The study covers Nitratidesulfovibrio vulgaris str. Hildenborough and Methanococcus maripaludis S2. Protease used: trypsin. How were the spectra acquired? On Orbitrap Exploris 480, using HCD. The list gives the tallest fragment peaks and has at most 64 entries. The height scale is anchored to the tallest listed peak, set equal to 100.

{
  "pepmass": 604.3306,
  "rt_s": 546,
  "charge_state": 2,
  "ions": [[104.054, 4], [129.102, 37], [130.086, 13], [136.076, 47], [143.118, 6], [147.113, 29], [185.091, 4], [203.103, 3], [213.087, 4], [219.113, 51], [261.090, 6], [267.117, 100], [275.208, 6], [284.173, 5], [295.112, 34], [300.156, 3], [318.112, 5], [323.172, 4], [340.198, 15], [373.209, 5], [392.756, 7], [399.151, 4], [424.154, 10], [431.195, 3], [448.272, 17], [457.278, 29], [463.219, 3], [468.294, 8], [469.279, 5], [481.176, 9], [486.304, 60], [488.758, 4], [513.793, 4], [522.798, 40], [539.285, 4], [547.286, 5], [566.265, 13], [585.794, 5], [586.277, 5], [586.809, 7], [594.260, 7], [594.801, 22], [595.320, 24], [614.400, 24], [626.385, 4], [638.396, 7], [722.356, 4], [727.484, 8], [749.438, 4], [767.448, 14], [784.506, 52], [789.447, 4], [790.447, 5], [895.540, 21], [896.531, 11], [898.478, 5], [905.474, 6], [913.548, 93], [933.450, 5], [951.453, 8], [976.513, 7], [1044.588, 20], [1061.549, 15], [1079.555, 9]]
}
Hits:
#1 YMEGLKPNKK (confidence 99%)
Calculated mass: 1206.6431 Da | Mass error: +3.0 ppm | Explained intensity: 77% | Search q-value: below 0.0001 | Source protein: Flavodoxin:Beta-lactamase-like (MMP1162, Q6LY31) | Location: 319-328 | Neutral mass: 1206.647 Da
Annotation: 104.054 -> imm. M, 129.102 -> y1-H2O, 130.086 -> y1-NH3, 136.076 -> imm. Y, 147.113 -> y1, 261.090 -> ME internal, 267.117 -> a2, 275.208 -> y2, 295.112 -> b2, 300.156 -> EGL internal, 318.112 -> MEG internal, 340.198 -> KPN internal, 392.756 -> y7 2+, 424.154 -> b3, 431.195 -> MEGL internal, 448.272 -> y8-H2O 2+, 457.278 -> y8 2+, 468.294 -> y4-H2O, 469.279 -> y4-NH3, 481.176 -> b4, 486.304 -> y4, 513.793 -> y9-H2O 2+, 522.798 -> y9 2+, 566.265 -> a5, 594.260 -> b5, 595.320 -> parent-H2O 2+, 614.400 -> y5, 722.356 -> b6, 727.484 -> y6, 784.506 -> y7, 895.540 -> y8-H2O, 913.548 -> y8, 933.450 -> b8, 1044.588 -> y9, 1061.549 -> b9